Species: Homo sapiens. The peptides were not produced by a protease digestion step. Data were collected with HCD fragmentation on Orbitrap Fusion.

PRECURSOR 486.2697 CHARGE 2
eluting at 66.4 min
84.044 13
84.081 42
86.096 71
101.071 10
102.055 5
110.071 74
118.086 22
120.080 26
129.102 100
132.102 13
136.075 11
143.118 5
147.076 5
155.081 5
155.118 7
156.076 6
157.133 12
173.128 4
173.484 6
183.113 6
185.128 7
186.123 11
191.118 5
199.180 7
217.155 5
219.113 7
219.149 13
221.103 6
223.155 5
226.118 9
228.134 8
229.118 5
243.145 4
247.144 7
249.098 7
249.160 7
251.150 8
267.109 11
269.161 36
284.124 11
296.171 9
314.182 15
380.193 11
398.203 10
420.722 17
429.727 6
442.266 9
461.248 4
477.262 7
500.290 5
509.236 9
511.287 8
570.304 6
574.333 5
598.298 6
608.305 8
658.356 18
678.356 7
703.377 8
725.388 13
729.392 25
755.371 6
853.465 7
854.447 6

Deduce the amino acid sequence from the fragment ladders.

The precursor's neutral mass is 970.525 Da, given m/z 486.2697 and charge 2+.

y ladder (C-terminus first), start = water + proton (19.018):
y1 132.102: +113.084 = L/I
y2 269.161: +137.059 = H
y3 398.203: +129.042 = E
y4 511.287: +113.084 = L/I
y5 658.356: +147.069 = F
y6 729.392: +71.036 = A
Between the last y ion and the whole peptide (MH+): 242.14 = possibly E + L/I, or K + N

With a proton (1.007) as the starting point, the b ladder from the N-terminus reads:
b? 243.145: +242.138 = possibly E + L/I, or K + N
b? 314.182: +71.037 = A
b? 461.248: +147.066 = F
b? 574.333: +113.085 = L/I
b? 703.377: +129.044 = E
Between the last b ion and the whole peptide (MH+ - H2O): 250.14 = possibly H + L/I

What the steps support is {242.138}AFLEHL; they leave the rest open. Mass does not tell L from I, so L stands for either.

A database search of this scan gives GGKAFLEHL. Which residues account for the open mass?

GGK weighs 242.138, for the gap of 242.138.
The peptide's calculated mass is 970.524 Da.

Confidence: 99%
Assigned peaks:
132.102,y1
269.161,y2
398.203,y3
511.287,y4
658.356,y5
729.392,y6
243.145,b3
314.182,b4
461.248,b5
574.333,b6
703.377,b7
420.722,b8^2
251.150,y2-H2O
380.193,y3-H2O
247.144,y4-H2O^2
226.118,b3-NH3
296.171,b4-H2O
477.262,precursor-H2O^2
186.123,internal-GK
191.118,internal-AF-CO
219.113,internal-AF
249.098,internal-EH-H2O
267.109,internal-EH
84.044,imm(E-H2O)
84.081,imm(K-NH3)
86.096,imm(L/I)
102.055,imm(E)
110.071,imm(H)
120.080,imm(F)